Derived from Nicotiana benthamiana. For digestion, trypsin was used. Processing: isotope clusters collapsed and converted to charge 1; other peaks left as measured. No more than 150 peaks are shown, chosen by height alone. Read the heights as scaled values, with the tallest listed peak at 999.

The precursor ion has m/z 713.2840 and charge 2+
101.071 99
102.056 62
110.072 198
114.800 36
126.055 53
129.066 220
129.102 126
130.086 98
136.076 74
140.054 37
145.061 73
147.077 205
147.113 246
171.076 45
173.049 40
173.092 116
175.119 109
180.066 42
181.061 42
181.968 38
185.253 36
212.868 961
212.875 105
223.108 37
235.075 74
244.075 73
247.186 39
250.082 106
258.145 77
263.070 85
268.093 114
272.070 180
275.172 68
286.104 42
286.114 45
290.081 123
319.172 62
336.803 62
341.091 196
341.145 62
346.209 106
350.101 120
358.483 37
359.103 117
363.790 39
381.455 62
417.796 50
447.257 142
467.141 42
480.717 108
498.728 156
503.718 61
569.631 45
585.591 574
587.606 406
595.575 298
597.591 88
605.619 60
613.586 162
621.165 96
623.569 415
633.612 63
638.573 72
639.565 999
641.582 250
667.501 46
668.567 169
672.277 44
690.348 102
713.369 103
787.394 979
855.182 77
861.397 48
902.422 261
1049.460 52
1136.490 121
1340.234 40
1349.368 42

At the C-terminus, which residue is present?
Lysine, symbol K.

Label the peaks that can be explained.
147.113 y1+ +K, 275.172 y2+ +Q, 346.209 y3+ +A, 447.257 y4+ +T, 690.348 y6+ +NE, 787.394 y7+ +P, 902.422 y8+ +D, 1049.460 y9+ +M(+15.99), 1136.490 y10+ +S, 290.081 b2+ +EC(+57.02), 129.102 y1-H2O+, 130.086 y1-NH3+, 258.145 y2-NH3+, 272.070 b2-H2O+, 359.103 b3-H2O+, 621.165 b5-H2O+, 102.056 a1+, 341.145 int. PNE, 350.101 int. SM(+15.99)D, 101.071 imm. Q

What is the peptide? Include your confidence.
EC(+57.02)SM(+15.99)DPNETAQK, very high, 99%

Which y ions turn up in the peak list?
y1, y2, y3, y4, y6, y7, y8, y9 and y10.

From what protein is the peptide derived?
Uncharacterized protein LOC104231636 isoform X1 (LOC104231636, A0A1U7X949, Nicotiana sylvestris), residues 50 to 61; number of other genes with the same peptide: 5.

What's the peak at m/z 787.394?
m/z 787.394 represents y7+, namely the last 7 residues (PNETAQK), charge 1+.